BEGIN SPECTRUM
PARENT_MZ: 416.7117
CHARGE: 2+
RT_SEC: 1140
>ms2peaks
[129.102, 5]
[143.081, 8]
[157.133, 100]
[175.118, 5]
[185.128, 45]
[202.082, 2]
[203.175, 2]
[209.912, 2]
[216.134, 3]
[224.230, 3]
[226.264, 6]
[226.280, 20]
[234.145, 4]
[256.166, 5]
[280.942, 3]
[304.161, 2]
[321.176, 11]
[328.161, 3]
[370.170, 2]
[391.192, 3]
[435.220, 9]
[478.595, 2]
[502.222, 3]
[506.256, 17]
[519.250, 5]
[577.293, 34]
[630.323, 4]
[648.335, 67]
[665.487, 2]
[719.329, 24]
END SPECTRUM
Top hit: IAEQSER
Assignment confidence: secure
Modified residues: none | Molecular formula: C33H57N11O14 | Matched intensity: 47% | Backbone bonds with an ion: 6 of 6 | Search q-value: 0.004 | Protein's organism: Chlamydomonas reinhardtii | Measured neutral mass: 831.409 Da
Annotated peaks:
a2	157.133
b2	185.128
y6	719.329
y4	519.250
y1	175.118
y4-NH3	502.222
y3	391.192
y2	304.161

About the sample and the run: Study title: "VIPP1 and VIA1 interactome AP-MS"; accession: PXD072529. Organisms in this study: Synechocystis sp. PCC 6803 and Chlamydomonas reinhardtii. Experimental condition: extract: co-immunoprecipitation eluate, in-gel trypsin digest. Cleavage enzyme: trypsin. Fragmentation technique: HCD.